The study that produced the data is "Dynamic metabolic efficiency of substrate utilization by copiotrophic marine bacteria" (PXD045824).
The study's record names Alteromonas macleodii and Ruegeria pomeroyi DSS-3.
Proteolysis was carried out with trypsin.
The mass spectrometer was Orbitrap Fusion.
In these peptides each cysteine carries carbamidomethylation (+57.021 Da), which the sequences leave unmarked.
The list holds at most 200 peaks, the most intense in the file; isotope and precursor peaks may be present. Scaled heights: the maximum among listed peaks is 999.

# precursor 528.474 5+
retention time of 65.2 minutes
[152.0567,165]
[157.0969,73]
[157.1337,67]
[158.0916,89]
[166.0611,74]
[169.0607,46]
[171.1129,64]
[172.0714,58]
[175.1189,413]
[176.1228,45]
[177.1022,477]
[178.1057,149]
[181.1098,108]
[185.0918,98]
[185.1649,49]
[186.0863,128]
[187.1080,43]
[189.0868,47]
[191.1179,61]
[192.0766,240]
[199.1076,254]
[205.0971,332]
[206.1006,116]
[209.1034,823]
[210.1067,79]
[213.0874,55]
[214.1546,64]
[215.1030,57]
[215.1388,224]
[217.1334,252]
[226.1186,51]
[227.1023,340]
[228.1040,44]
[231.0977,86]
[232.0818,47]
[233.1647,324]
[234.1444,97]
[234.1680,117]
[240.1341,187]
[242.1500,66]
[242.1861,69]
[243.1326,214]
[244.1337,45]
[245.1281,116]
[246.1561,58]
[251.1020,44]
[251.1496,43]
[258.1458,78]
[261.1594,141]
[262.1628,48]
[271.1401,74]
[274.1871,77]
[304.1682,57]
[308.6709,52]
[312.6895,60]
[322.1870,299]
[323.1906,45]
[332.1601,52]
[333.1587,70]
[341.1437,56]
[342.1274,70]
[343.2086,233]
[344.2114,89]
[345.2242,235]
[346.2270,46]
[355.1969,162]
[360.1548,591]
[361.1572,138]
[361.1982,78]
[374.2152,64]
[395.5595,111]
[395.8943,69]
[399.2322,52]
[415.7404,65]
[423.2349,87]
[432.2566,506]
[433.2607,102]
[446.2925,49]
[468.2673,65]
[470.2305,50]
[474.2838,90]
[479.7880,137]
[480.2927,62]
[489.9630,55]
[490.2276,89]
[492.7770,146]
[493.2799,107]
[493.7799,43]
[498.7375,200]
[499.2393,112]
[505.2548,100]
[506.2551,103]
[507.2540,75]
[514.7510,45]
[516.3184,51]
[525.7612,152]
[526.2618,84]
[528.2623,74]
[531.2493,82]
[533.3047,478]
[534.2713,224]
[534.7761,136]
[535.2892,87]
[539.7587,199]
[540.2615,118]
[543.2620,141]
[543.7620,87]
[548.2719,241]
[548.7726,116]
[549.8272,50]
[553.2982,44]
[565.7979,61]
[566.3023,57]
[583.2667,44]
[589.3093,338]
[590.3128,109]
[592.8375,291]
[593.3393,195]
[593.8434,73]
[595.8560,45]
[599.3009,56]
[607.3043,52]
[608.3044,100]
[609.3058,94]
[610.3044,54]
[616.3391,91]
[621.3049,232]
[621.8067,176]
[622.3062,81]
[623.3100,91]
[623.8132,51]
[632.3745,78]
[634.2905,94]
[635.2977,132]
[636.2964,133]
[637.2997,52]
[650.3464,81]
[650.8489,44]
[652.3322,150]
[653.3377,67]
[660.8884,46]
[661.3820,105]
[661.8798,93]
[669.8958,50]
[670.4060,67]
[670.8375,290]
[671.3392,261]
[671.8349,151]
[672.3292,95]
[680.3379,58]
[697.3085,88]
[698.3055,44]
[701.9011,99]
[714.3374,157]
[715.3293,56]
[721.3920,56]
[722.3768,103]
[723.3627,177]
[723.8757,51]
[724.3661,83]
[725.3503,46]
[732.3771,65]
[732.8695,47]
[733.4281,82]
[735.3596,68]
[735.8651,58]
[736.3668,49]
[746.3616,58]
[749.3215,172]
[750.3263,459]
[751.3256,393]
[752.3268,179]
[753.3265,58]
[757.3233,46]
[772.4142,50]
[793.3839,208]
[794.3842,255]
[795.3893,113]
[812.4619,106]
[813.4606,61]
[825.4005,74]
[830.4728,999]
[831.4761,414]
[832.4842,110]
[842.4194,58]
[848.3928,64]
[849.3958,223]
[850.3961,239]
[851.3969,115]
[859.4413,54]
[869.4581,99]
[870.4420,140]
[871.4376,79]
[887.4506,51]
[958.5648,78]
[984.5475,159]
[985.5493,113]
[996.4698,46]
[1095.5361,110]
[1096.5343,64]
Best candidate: AHITCNKNGVPFDPEKPTVTSGIR [high, 99%]
Elemental formula: C114H184N34O36S
Calculated mass: 2637.3333 Da
Matched intensity: 37%
Backbone bonds with an ion: 19 of 23
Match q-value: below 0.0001
Taxon: Ruegeria pomeroyi
Order taken from the database: A1-H2, P14-E15, P17-T18, G22-I23
Annotated peaks:
  175.12 y1
  345.22 y3
  432.26 y4
  533.30 y5
  632.37 y6
  830.47 y8
  415.74 y8 2+
  958.56 y9
  479.79 y9 2+
  592.84 y11 2+
  395.56 y11 3+
  650.35 y12 2+
  723.88 y13 2+
  772.41 y14 2+
  209.10 b2
  322.19 b3
  423.23 b4
  583.27 b5
  697.31 b6
  825.40 b7
  470.23 b8 2+
  996.47 b9
  498.74 b9 2+
  1095.54 b10
  548.27 b10 2+
  158.09 y1-NH3
  812.46 y8-H2O
  490.23 b9-NH3 2+
  539.76 b10-NH3 2+
  181.11 a2
  240.13 internal SGI-H2O
  258.15 internal SGI
  271.14 internal NGV
  342.13 internal DPE
  355.20 internal PEK
  360.15 internal PFD
  399.23 internal KNGV
  553.30 internal PEKPT
  176.12 y1 isotope
  210.11 b2 isotope
  323.19 b3 isotope
  346.23 y3 isotope
  361.16 internal PFD isotope
  395.89 y11 3+ isotope
  433.26 y4 isotope
  480.29 y9 2+ isotope
  499.24 b9 2+ isotope
  540.26 b10-NH3 2+ isotope
  548.77 b10 2+ isotope
  593.34 y11 2+ isotope
  593.84 y11 2+ 2nd isotope
  650.85 y12 2+ isotope
  698.31 b6 isotope
  813.46 y8-H2O isotope
  831.48 y8 isotope
  832.48 y8 2nd isotope
  1096.53 b10 isotope